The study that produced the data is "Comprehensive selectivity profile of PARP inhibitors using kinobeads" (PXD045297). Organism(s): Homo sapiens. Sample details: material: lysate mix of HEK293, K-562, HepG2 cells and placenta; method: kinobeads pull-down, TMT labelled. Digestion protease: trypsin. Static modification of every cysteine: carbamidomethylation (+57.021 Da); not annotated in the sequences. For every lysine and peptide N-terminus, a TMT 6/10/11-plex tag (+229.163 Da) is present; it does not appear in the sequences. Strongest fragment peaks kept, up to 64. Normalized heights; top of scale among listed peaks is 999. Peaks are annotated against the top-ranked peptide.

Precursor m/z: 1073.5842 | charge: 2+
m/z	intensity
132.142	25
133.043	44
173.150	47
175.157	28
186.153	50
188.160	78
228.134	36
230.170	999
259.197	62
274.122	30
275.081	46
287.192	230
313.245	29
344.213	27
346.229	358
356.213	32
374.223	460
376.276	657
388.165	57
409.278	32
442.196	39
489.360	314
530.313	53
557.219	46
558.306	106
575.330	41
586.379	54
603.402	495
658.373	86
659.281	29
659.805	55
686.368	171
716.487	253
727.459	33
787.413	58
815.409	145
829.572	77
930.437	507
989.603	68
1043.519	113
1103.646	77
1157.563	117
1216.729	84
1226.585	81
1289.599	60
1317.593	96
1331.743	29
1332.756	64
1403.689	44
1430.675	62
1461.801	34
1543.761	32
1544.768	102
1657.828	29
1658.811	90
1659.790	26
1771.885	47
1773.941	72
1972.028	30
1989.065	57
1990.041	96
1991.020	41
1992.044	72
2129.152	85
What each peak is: 133.043 = C(cam) immonium | 228.134 = int(LN) | 230.170 = whole tag | 259.197 = a1+ | 274.122 = int(CI) | 275.081 = int(NC) | 287.192 = b1+ | 346.229 = a2+ | 356.213 = b2-H2O+ | 374.223 = b2+ | 376.276 = y1+ | 388.165 = int(LNC) | 442.196 = int(PSQE) | 489.360 = y2+ | 530.313 = a4+ | 557.219 = int(PSQED) | 558.306 = b4+ | 586.379 = y3-NH3+ | 603.402 = y3+ | 658.373 = a5+ | 686.368 = b5+ | 716.487 = y4+ | 787.413 = a6+ | 815.409 = b6+ | 829.572 = y5+ | 930.437 = b7+ | 989.603 = y6+ | 1043.519 = b8+ | 1103.646 = y7+ | 1157.563 = b9+ | 1216.729 = y8+ | 1289.599 = a10+ | 1317.593 = b10+ | 1331.743 = y9+ | 1430.675 = b11+ | 1543.761 = b12+
First choice: GSPSQEDLNCIINLK
Probability correct: 99%
PTMs: only the fixed ones
Elemental formula: C86[13C]8H158N22[15N]2O30S
Calculated mass: 2145.1505 Da
Bonds covered: 13 of 14
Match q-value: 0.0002
Source protein: Mitogen-activated protein kinase 1 (MAPK1, P28482)
Location: 245-259
Taxon: Homo sapiens
Cleavage: one end was not made by the enzyme
Order taken from the database: P3-S4